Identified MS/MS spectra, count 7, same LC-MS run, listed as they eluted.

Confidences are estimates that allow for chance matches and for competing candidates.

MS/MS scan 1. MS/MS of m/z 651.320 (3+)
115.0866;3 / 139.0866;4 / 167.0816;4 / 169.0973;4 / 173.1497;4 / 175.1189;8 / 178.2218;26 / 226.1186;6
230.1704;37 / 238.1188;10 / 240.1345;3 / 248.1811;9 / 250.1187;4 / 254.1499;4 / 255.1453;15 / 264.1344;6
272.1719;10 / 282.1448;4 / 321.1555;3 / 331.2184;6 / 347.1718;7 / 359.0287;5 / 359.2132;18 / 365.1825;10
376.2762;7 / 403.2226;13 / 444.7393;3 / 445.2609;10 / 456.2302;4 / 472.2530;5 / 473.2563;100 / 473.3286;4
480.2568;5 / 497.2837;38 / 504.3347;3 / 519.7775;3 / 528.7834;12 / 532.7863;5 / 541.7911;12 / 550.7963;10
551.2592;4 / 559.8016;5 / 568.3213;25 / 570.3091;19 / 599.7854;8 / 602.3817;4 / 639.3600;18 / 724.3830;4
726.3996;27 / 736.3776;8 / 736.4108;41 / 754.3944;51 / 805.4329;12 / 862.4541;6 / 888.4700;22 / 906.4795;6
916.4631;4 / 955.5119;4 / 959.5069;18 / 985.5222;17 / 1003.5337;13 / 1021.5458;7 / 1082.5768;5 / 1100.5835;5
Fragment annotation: y1 +R (175.1189); y2 +P (272.1719); y4 +PQ (497.2837); y5 +A (568.3213); y6 +A (639.3600); y7 +P (736.4108); y10²⁺ +PTS[+79.9663] (551.2592); y11²⁺ +P (599.7854); b1 +[+229.1629]-E (359.2132); b2 +N (473.2563); b3 +P (570.3091); b5 +PS (754.3944); y2-NH3 (255.1453); y4-NH3 (480.2568); y8-H3PO4 (805.4329); y8-H3PO4²⁺ (403.2226); y9-H3PO4 (906.4795); y10-H3PO4 (1003.5337); y11-H3PO4 (1100.5835); y11-H3PO4²⁺ (550.7963); b2-NH3 (456.2302); b5-H2O (736.3776); a1 (331.2184); a2 (445.2609); a5 (726.3996); int PA (169.0973); int PQ (226.1186); int PAA (240.1345); int PPS-H2O (264.1344); int PPS (282.1448); whole tag (230.1704)
Rank 1: [+229.1629]-ENPPSPPTS[+79.9663]PAAPQPR
Match probability: 98%
Chemical formula: C79[13C]4H132N22[15N]O29P
Backbone bonds with an ion: 11 of 15
Order not fixed by the main ion series: P4-S5, P7-S9, P13-Q14

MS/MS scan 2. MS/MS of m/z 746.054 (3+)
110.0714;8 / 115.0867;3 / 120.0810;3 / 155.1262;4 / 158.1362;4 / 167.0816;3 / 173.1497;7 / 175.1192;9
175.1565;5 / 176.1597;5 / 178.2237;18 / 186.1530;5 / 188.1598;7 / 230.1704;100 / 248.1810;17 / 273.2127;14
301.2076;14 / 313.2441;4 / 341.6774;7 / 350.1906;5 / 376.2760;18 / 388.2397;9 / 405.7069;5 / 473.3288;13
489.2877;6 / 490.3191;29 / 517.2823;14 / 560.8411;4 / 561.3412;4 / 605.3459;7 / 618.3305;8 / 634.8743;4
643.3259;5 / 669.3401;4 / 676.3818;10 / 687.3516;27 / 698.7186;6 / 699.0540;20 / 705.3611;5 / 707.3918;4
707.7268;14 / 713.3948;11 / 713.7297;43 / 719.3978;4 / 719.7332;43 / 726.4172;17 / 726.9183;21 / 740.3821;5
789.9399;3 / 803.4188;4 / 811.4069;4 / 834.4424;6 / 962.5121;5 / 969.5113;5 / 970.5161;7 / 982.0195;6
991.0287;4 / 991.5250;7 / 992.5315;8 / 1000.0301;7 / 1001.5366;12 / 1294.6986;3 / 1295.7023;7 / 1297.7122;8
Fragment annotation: y1 +K[+229.1629] (376.2760); y2 +N (490.3191); y3 +D (605.3459); y4 +A (676.3818); y6²⁺ +SK[+229.1629] (560.8411); y9²⁺ +PSF (726.4172); b1 +[+229.1629]-A (301.2076); b2 +S (388.2397); b3 +E (517.2823); b4 +T (618.3305); b5-H3PO4 (687.3516); a1 (273.2127); a3 (489.2877); precursor-H3PO4³⁺ (713.3948); precursor-NH3³⁺ (740.3821); imm F (120.0810); whole tag (230.1704); y6²⁺+i (561.3412); y9²⁺+i (726.9183)
Rank 1: [+229.1629]-ASETS[+79.9663]PSFSK[+229.1629]ADNK[+229.1629]
Match probability: 90%
Other contenders: [+229.1629]-ASETSPS[+79.9663]FSK[+229.1629]ADNK[+229.1629] [10%]
Positional isomers that this scan does not fully resolve.
Chemical formula: C85[13C]12H158N20[15N]3O34P
Backbone bonds with an ion: 10 of 13
Order not fixed by the main ion series: P6-F8, S9-K10

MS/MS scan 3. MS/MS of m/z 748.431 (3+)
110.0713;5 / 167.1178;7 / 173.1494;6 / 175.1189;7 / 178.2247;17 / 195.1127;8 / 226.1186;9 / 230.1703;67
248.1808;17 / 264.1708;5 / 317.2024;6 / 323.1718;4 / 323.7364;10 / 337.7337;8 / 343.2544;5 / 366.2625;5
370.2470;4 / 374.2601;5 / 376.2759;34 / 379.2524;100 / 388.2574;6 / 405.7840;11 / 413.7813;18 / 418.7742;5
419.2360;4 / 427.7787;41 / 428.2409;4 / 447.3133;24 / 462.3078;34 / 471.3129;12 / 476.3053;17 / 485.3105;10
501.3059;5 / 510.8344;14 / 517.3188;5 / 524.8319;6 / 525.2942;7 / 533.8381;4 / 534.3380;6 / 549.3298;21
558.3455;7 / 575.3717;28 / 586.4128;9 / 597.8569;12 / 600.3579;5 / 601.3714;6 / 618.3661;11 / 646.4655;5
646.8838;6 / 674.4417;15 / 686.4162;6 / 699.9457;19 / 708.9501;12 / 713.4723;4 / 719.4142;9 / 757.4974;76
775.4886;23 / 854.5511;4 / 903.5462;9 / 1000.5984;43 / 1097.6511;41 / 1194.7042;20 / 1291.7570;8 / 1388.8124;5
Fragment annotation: y1 +K[+229.1629] (376.2759); y2 +A (447.3133); y3 +Q (575.3717); y4 +V (674.4417); y5 +T (775.4886); y6 +Q (903.5462); y7 +P (1000.5984); y8 +P (1097.6511); y8²⁺ (549.3298); y9 +P (1194.7042); y9²⁺ (597.8569); y10 +P (1291.7570); y11 +P (1388.8124); b1 +[+229.1629]-S (317.2024); b2²⁺ +K[+229.1629] (337.7337); b3²⁺ +T[+79.9663] (428.2409); b5²⁺ +PP (525.2942); y3-NH3 (558.3455); b3-H3PO4 (757.4974); b3-H3PO4²⁺ (379.2524); b3-H2O²⁺ (419.2360); b4-H3PO4 (854.5511); b4-H3PO4²⁺ (427.7787); b5-H3PO4²⁺ (476.3053); b6-H3PO4²⁺ (524.8319); a2 (646.4655); int PP-CO (167.1178); int PP (195.1127); int PQ (226.1186); int PPQ (323.1718); whole tag (230.1703)
Rank 1: [+229.1629]-SK[+229.1629]T[+79.9663]PPPPPQTVQAK[+229.1629]
Match probability: 99%
Chemical formula: C90[13C]12H171N21[15N]3O29P
Backbone bonds with an ion: 13 of 13
Order not fixed by the main ion series: none

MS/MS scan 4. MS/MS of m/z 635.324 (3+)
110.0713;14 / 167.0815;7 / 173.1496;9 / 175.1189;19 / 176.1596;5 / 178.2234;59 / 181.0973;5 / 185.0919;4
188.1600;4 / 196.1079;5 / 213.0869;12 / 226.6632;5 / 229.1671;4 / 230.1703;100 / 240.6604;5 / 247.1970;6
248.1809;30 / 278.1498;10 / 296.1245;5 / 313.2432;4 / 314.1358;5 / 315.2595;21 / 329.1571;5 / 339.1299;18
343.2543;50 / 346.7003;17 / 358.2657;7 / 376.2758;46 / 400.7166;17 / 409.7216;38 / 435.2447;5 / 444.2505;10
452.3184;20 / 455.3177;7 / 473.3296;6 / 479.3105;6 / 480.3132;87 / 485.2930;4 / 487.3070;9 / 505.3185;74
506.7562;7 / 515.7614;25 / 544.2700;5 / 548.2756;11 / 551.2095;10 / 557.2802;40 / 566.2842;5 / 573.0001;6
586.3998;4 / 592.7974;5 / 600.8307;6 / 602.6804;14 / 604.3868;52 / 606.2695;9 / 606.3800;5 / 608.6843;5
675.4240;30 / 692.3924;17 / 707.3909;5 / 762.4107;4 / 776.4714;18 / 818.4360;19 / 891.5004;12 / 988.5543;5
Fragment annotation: y1 +K[+229.1629] (376.2758); y2 +E (505.3185); y3 +V (604.3868); y4 +A (675.4240); y5 +T (776.4714); y6 +D (891.5004); y7 +P (988.5543); b1 +[+229.1629]-L (343.2543); b2 +H (480.3132); b2²⁺ (240.6604); b4 +PD (692.3924); b4²⁺ (346.7003); y1-H2O (358.2657); y2-H2O (487.3070); b6-H3PO4 (818.4360); b6-H3PO4²⁺ (409.7216); b8-H3PO4²⁺ (515.7614); b9-H3PO4²⁺ (566.2842); b9-H2O²⁺ (606.2695); a1 (315.2595); a2 (452.3184); int PD-CO (185.0919); int PD (213.0869); int PDT-H2O (296.1245); int PDT (314.1358); imm H (110.0713); whole tag (230.1703)
Rank 1: [+229.1629]-LHPDGS[+79.9663]PDTAVEK[+229.1629]
Match probability: 99%
Chemical formula: C74[13C]8H133N18[15N]2O29P
Backbone bonds with an ion: 10 of 12
Order not fixed by the main ion series: P3-D4, G5-S6

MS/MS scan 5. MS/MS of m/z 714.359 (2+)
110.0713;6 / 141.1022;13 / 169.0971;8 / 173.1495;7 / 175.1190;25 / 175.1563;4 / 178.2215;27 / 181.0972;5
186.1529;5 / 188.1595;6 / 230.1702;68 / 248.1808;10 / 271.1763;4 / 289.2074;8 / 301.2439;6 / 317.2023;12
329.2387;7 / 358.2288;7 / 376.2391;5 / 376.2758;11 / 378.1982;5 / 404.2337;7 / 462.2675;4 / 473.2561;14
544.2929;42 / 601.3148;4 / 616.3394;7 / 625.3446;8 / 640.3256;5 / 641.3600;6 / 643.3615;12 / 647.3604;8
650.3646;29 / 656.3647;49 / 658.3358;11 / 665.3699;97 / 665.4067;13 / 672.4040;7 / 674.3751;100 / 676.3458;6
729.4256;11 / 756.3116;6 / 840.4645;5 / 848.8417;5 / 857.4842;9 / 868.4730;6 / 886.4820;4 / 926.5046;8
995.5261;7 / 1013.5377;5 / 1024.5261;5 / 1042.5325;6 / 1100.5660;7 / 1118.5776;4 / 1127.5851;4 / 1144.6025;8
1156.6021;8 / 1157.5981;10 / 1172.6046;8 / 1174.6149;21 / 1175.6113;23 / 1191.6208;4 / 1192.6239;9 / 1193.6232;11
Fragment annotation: y1 +R (175.1190); y4 +SSI (462.2675); y6 +PL (672.4040); y7 +G (729.4256); y8 +Q (857.4842); b1 +[+229.1629]-S (317.2023); b2 +S (404.2337); b5 +S[+79.9663]QG (756.3116); y2-NH3 (271.1763); y8-NH3 (840.4645); y9-H3PO4 (926.5046); y10-H3PO4 (1013.5377); b3-H3PO4 (473.2561); b4-H3PO4 (601.3148); b5-H3PO4 (658.3358); b7-H3PO4 (868.4730); b9-H3PO4 (1042.5325); a1 (289.2074); a2 (376.2391); precursor-H3PO4²⁺ (665.3699); whole tag (230.1702)
Rank 1: [+229.1629]-SSS[+79.9663]QGPLSSIR
Match probability: 98%
Chemical formula: C53[13C]4H100N16[15N]O23P
Backbone bonds with an ion: 7 of 10
Order not fixed by the main ion series: P6-L7, S8-I10

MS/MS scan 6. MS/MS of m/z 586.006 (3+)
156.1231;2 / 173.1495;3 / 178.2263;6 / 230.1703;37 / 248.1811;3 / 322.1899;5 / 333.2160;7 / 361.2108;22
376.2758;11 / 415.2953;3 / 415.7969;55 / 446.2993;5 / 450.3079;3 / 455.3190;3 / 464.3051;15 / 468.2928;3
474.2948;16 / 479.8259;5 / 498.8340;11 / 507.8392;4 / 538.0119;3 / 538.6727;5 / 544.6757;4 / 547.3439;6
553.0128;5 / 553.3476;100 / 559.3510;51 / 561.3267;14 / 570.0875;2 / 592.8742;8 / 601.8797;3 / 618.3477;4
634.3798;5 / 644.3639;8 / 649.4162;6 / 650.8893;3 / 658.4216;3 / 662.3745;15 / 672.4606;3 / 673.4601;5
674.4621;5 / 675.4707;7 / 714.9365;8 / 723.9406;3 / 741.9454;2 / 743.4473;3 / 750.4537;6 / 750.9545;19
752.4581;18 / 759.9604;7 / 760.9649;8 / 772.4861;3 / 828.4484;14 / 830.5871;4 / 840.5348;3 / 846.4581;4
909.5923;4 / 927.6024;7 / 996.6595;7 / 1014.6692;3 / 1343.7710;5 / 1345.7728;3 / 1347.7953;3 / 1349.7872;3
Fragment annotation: y1 +K[+229.1629] (376.2758); y3 +PK[+229.1629] (830.5871); y3²⁺ (415.7969); b1 +[+229.1629]-M (361.2108); b2 +I (474.2948); b3 +S (561.3267); b4 +T (662.3745); y4-H3PO4²⁺ (450.3079); y5-H3PO4 (996.6595); y5-H3PO4²⁺ (498.8340); y7-H3PO4²⁺ (592.8742); y8-H3PO4²⁺ (649.4162); b4-H2O (644.3639); b6-H3PO4 (828.4484); a1 (333.2160); a2 (446.2993); a4 (634.3798); precursor-H3PO4³⁺ (553.3476); int PK[+229.1629] (455.3190); whole tag (230.1703)
Rank 1: [+229.1629]-MISTPS[+79.9663]PK[+229.1629]K[+229.1629]
Match probability: 98%
Chemical formula: C67[13C]12H138N14[15N]3O22PS
Backbone bonds with an ion: 6 of 8
Order not fixed by the main ion series: P5-S6, P7-K8

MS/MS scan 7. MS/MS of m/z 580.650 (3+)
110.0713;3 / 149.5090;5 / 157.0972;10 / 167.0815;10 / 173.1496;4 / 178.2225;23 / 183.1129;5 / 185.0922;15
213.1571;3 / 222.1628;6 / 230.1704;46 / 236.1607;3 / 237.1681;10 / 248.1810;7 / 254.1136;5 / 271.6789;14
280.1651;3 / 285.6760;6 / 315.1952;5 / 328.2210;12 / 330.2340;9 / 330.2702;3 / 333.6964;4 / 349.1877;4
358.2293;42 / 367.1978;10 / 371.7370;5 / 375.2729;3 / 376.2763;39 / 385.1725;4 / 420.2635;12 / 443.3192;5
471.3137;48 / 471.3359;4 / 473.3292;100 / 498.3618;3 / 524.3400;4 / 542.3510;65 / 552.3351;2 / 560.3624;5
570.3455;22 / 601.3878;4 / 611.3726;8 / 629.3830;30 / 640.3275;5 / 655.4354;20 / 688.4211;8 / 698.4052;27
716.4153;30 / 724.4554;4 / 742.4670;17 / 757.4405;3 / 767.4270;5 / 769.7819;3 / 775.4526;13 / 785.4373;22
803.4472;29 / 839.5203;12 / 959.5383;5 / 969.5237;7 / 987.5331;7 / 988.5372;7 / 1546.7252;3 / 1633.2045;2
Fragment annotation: y1 +K[+229.1629] (376.2763); y2 +P (473.3292); y2²⁺ (237.1681); y3 +S[+79.9663] (640.3275); b1 +[+229.1629]-Q (358.2293); b2 +I (471.3137); b3 +A (542.3510); b4 +S (629.3830); b5 +S (716.4153); b6 +S (803.4472); b8 +PS (987.5331); y3-H3PO4²⁺ (271.6789); y4-H3PO4 (655.4354); y4-H3PO4²⁺ (328.2210); y5-H3PO4 (742.4670); y5-H3PO4²⁺ (371.7370); y6-H3PO4 (839.5203); y6-H3PO4²⁺ (420.2635); b3-H2O (524.3400); b4-H2O (611.3726); b5-H2O (698.4052); b6-H2O (785.4373); b8-H2O (969.5237); a1 (330.2340); a2 (443.3192); a4 (601.3878); a5 (688.4211); a6 (775.4526); a8 (959.5383); int SP-CO (157.0972); int SP-H2O (167.0815); int SP (185.0922); whole tag (230.1704); b8+i (988.5372)
Rank 1: [+229.1629]-QIASSSPSLS[+79.9663]PK[+229.1629]
Match probability: 99%
Chemical formula: C67[13C]8H129N16[15N]2O26P
Backbone bonds with an ion: 10 of 11
Order not fixed by the main ion series: P7-S8

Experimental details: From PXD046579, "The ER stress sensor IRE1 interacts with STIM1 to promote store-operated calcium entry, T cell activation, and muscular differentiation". In terms of species, the sample is from Mus musculus. Experimental condition: strain: mouse embryonic fibroblasts; material: cells; medium: 25 mM glucose medium; extract: Fe-NTA phosphopeptide enrichment; mixed genotypes: IRE1 knockout and IRE1 knockout with IRE1-HA re-expression. Cleavage enzyme: trypsin. Recorded with HCD fragmentation (instrument: Orbitrap Fusion Lumos).